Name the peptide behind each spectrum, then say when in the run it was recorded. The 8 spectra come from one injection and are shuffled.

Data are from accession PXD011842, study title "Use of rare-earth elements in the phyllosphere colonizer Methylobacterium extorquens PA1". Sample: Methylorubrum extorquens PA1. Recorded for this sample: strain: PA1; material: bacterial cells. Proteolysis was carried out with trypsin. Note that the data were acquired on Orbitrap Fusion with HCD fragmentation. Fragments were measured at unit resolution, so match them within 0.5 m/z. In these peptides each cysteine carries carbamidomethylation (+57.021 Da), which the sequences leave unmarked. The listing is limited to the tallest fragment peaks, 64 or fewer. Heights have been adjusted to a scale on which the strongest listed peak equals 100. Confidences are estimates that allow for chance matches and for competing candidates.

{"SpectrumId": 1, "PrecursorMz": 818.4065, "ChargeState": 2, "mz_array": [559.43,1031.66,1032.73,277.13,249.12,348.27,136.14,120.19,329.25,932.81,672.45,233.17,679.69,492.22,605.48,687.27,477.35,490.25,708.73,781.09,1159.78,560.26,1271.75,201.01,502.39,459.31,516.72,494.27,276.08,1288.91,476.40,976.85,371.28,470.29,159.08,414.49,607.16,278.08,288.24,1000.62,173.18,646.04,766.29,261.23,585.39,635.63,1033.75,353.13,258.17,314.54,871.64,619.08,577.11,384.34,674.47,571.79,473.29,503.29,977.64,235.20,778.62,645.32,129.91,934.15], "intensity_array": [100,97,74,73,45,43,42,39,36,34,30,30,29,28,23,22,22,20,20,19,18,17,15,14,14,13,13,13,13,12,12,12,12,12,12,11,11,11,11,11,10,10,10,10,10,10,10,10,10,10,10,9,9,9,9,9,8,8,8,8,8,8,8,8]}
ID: LYAEQPDFLGPETR, 0.99
Peaks accounted for: 502.39 y4, 559.43 y5 +G, 672.45 y6 +L, 1031.66 y9 +PDF, 1159.78 y10 +Q, 277.13 b2 +LY, 348.27 b3 +A, 477.35 b4 +E, 605.48 b5 +Q, 1271.75 y11-NH3, 459.31 b4-H2O, 674.47 a6, 120.19 immonium F, 136.14 immonium Y, 560.26 y5 M+1, 1032.73 y9 M+1
Eluted at 65.1 min

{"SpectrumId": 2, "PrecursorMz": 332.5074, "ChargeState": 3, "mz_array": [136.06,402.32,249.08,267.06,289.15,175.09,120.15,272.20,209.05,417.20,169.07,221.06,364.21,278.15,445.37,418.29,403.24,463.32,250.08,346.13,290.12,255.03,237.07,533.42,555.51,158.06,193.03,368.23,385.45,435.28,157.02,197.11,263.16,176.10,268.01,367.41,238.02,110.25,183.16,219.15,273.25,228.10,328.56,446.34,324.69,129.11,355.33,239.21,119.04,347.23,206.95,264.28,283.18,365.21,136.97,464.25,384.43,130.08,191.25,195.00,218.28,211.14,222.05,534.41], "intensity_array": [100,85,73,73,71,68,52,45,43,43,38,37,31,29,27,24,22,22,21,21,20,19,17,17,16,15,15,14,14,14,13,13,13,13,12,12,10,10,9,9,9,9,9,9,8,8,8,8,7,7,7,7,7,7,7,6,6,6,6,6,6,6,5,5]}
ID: EHPVMLNR, 0.99
Peaks accounted for: 175.09 y1 +R, 289.15 y2 +N, 402.32 y3 +L, 533.42 y4 +M, 364.21 b3 +EHP, 463.32 b4 +V, 267.06 b2 or y4²⁺, 110.25 immonium H, 403.24 y3 M+1, 464.25 b4 M+1, 534.41 y4 M+1
Eluted at 18.8 min

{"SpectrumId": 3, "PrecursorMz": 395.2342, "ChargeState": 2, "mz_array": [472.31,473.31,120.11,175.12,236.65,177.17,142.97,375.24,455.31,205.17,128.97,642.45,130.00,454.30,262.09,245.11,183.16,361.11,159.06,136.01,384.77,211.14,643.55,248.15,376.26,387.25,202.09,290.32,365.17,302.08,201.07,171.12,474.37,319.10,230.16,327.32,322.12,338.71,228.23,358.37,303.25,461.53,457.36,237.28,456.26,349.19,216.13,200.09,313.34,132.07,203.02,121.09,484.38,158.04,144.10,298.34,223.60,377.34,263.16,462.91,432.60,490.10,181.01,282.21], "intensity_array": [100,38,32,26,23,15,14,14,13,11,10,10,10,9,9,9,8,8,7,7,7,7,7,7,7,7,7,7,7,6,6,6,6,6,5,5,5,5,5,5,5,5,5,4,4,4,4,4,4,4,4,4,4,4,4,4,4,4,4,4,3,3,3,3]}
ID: FGIPISR, 0.99
Peaks accounted for: 175.12 y1 +R, 262.09 y2 +S, 375.24 y3 +I, 472.31 y4 +P, 236.65 y4²⁺, 642.45 y6 +GI, 205.17 b2 +FG, 245.11 y2-NH3, 454.30 y4-H2O, 455.31 y4-NH3, 177.17 a2, 456.26 y4-NH3 M+1, 473.31 y4 M+1
Eluted at 52.6 min

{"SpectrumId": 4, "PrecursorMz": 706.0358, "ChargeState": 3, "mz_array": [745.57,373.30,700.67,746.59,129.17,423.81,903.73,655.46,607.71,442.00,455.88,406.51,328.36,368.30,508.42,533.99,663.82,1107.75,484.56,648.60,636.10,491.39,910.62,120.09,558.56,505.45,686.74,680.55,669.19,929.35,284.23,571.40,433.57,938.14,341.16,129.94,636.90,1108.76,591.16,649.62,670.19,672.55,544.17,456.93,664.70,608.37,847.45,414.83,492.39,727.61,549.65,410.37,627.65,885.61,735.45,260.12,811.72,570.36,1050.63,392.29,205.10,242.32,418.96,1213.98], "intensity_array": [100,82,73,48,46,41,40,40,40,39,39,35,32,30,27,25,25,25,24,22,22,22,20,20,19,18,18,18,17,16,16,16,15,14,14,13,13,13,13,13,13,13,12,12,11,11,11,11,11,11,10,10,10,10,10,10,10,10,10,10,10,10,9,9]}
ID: LKDVSHMVVGFGTPGEAMLK, 0.99
Peaks accounted for: 260.12 y2 +LK, 648.60 y6, 745.57 y7 +P, 423.81 y8²⁺ +T, 903.73 y9 +G, 1050.63 y10 +F, 1107.75 y11 +G, 938.14 y18²⁺, 242.32 b2 +LK, 680.55 b6, 341.16 b6²⁺, 811.72 b7 +M, 406.51 b7²⁺, 910.62 b8 +V, 455.88 b8²⁺, 505.45 b9²⁺ +V, 533.99 b10²⁺ +G, 1213.98 b11 +F, 607.71 b11²⁺, 636.10 b12²⁺ +G, 686.74 b13²⁺ +T, 129.17 y1-H2O, 727.61 y7-H2O, 885.61 y9-H2O, 373.30 y3-H2O or y7²⁺, 929.35 b18²⁺ or y18-H2O²⁺, 120.09 immonium F, 746.59 y7 M+1, 1108.76 y11 M+1
Eluted at 65.2 min

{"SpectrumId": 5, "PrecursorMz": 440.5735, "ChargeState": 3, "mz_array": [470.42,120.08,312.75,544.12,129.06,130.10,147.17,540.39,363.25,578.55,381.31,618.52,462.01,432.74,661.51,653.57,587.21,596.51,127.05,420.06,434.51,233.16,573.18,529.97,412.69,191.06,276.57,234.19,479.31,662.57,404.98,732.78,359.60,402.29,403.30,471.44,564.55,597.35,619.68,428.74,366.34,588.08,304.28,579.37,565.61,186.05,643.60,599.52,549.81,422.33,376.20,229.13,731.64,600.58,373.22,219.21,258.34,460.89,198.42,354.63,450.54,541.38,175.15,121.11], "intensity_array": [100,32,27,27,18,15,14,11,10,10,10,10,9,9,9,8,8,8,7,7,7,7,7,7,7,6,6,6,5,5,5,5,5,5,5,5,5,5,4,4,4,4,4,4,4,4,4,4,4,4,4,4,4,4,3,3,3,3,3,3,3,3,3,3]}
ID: VRRPDTVDFSK, 0.99
Peaks accounted for: 147.17 y1 +K, 381.31 y3 +FS, 312.75 b5²⁺, 470.42 b8²⁺ +TVD, 544.12 b9²⁺ +F, 578.55 b10-H2O²⁺, 129.06 b2²⁺ or y1-H2O, 120.08 immonium F
Eluted at 21.7 min

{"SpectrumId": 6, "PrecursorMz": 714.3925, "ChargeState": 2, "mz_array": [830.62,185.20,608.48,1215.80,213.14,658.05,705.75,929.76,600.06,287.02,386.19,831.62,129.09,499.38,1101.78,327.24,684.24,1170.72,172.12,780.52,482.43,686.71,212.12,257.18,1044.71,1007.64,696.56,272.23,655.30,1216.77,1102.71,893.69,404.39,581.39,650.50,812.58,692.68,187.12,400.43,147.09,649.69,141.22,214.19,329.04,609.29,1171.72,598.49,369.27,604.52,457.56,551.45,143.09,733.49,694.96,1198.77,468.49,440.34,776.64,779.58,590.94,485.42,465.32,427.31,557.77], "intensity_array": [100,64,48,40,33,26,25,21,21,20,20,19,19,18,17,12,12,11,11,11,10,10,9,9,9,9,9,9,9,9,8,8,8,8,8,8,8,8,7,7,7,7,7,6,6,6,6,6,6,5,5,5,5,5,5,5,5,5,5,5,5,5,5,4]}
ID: IVNGDVPESLKEK, 0.99
Peaks accounted for: 404.39 y3 +KEK, 604.52 y5 +SL, 733.49 y6 +E, 830.62 y7 +P, 929.76 y8 +V, 465.32 y8²⁺, 1044.71 y9 +D, 1101.78 y10 +G, 551.45 y10²⁺, 1215.80 y11 +N, 608.48 y11²⁺, 658.05 y12²⁺ +V, 213.14 b2 +IV, 327.24 b3 +N, 499.38 b5 +GD, 598.49 b6 +V, 812.58 y7-H2O, 1198.77 y11-NH3, 482.43 b5-NH3, 581.39 b6-NH3, 1007.64 b10-NH3, 185.20 a2, 705.75 parent-H2O²⁺, 831.62 y7 M+1, 1102.71 y10 M+1, 1216.77 y11 M+1
Eluted at 32.2 min

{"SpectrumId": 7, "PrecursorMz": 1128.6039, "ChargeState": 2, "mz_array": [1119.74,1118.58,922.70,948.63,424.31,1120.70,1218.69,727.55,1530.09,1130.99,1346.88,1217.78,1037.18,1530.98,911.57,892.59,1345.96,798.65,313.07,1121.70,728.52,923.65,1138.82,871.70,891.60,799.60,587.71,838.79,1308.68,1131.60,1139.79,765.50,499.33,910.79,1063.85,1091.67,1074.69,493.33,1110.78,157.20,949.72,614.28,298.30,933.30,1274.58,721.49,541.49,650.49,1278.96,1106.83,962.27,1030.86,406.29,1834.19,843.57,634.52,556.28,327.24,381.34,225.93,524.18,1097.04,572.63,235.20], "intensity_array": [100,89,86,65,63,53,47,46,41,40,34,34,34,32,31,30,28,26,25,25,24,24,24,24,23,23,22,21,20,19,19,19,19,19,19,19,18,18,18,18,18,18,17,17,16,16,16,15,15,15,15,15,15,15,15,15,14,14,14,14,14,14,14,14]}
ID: ALIDAGADAIKVGIGPGSICTTR, 0.99
Peaks accounted for: 650.49 y5, 891.60 y8 +PGS, 948.63 y9 +G, 1118.58 y11 +GI, 1217.78 y12 +V, 1345.96 y13 +K, 1530.09 y15 +AI, 765.50 y15²⁺, 922.70 y19²⁺, 298.30 b3 +ALI, 541.49 b6 +DAG, 727.55 b8 +AD, 798.65 b9 +A, 911.57 b10 +I, 1138.82 b12 +KV, 1308.68 b14 +GI, 1110.78 a12, 157.20 a2 or y1-H2O, 1119.74 parent-H2O²⁺, 728.52 b8 M+1, 949.72 y9 M+1, 1139.79 b12 M+1, 1530.98 y15 M+1
Eluted at 74.9 min

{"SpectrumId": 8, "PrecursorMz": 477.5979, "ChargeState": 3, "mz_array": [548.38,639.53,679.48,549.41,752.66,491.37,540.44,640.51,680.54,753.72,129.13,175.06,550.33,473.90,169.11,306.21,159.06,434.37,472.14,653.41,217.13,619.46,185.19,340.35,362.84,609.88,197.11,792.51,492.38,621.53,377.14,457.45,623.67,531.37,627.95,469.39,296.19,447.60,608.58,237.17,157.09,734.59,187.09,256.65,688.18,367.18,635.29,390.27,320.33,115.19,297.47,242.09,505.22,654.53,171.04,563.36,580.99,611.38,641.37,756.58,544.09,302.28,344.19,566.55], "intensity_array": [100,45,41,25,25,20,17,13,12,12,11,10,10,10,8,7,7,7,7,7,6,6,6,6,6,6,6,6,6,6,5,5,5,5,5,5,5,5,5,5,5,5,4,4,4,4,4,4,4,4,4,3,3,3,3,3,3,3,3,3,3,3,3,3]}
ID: TGGKPVVLMGGGTTR, 0.99
Peaks accounted for: 434.37 y4, 491.37 y5 +G, 548.38 y6 +G, 679.48 y7 +M, 340.35 y7²⁺, 792.51 y8 +L, 608.58 y12²⁺, 540.44 b6, 639.53 b7 +V, 320.33 b7²⁺, 752.66 b8 +L, 531.37 y6-NH3, 621.53 b7-H2O, 734.59 b8-H2O, 492.38 y5 M+1, 549.41 y6 M+1, 640.51 b7 M+1, 680.54 y7 M+1, 753.72 b8 M+1
Eluted at 29.1 min